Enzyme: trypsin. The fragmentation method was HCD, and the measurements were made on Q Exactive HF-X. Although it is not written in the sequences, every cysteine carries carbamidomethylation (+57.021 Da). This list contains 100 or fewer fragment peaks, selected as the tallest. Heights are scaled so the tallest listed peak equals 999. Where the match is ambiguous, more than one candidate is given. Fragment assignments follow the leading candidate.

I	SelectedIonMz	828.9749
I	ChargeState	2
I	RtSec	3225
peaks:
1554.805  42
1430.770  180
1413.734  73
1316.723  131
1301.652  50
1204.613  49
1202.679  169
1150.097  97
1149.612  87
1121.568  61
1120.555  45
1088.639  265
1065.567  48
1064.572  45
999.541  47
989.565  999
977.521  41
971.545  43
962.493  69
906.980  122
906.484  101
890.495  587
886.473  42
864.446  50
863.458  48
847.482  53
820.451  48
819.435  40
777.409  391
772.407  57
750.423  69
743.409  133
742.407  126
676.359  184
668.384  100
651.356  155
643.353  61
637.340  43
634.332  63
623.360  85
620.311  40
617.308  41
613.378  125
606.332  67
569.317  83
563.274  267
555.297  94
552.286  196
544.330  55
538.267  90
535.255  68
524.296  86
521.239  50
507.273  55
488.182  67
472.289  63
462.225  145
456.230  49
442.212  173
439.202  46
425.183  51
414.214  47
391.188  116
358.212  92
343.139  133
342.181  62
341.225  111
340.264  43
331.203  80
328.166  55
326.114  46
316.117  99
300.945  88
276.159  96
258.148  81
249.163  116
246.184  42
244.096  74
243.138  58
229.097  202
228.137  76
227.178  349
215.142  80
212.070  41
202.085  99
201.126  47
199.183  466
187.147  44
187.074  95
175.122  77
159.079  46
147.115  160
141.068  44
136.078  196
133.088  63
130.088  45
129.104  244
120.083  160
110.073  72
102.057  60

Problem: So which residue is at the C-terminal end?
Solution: K (lysine).

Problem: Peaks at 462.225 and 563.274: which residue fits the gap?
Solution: The residue mass of threonine (T) is 101.048, which matches the gap of 101.049.

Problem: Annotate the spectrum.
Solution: 102.057 -> immonium E, 129.104 -> y1-H2O, 130.088 -> y1-NH3, 147.115 -> y1, 159.079 -> int AD-CO, 187.074 -> int AD, 187.147 -> int LT-CO, 199.183 -> a2, 215.142 -> int LT, 227.178 -> b2, 228.137 -> int LN, 229.097 -> int NN, 258.148 -> y2-H2O, 276.159 -> y2, 316.117 -> int ADE, 328.166 -> int NNV, 341.225 -> b3, 342.181 -> int LNN, 343.139 -> int NNN, 391.188 -> y3, 442.212 -> int NNNV, 462.225 -> y4, 552.286 -> b5-NH3, 563.274 -> y5, 569.317 -> b5, 651.356 -> b6-NH3, 668.384 -> b6, 676.359 -> y6, 750.423 -> b7-NH3, 777.409 -> y7, 890.495 -> y8, 971.545 -> y9-H2O, 989.565 -> y9, 1088.639 -> y10, 1202.679 -> y11, 1316.723 -> y12, 1413.734 -> y13-NH3, 1430.770 -> y13

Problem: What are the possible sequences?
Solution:
- ILNNNVVLTLTADEK | secure

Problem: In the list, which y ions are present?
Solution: y1, y2, y3, y4, y5, y6, y7, y8, y9, y10, y11, y12 and y13.

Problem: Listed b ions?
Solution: b2, b3, b5 and b6.

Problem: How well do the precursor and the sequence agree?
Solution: That is an error of +15.6 ppm, since the calculated m/z is 828.9620.